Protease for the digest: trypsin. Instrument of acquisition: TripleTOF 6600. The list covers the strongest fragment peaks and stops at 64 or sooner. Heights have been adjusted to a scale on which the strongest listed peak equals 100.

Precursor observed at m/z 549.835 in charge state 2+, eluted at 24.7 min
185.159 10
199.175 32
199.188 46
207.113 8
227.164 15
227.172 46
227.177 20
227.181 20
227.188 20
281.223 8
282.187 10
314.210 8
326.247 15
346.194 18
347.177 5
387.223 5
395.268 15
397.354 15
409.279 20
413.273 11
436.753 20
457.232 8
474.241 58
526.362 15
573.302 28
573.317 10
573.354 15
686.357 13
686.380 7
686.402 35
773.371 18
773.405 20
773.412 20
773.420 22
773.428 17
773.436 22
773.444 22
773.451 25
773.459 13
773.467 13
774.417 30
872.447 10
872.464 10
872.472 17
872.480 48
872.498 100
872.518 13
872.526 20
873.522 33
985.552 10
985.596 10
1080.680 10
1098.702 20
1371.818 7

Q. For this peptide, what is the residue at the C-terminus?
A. Arginine, written R.

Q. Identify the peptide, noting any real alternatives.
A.
1. ILVSLVQGNR, almost certain, 99%

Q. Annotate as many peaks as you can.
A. 199.188 [a(2)+] | 227.177 [b(2)+] | 326.247 [b(3)+] | 346.194 [y(3)+] | 387.223 [y(7)++] | 395.268 [b(4)-H2O+] | 413.273 [b(4)+] | 436.753 [y(8)++] | 457.232 [y(4)-NH3+] | 474.241 [y(4)+] | 526.362 [b(5)+] | 573.317 [y(5)+] | 686.402 [y(6)+] | 773.428 [y(7)+] | 872.498 [y(8)+] | 985.596 [y(9)+]

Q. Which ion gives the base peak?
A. m/z 872.498 is assigned as y(8)+, that is, the last 8 residues (VSLVQGNR), charge 1+.

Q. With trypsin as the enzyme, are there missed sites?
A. Count: 0.

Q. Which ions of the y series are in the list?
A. y3, y4, y5, y6, y7, y8 and y9.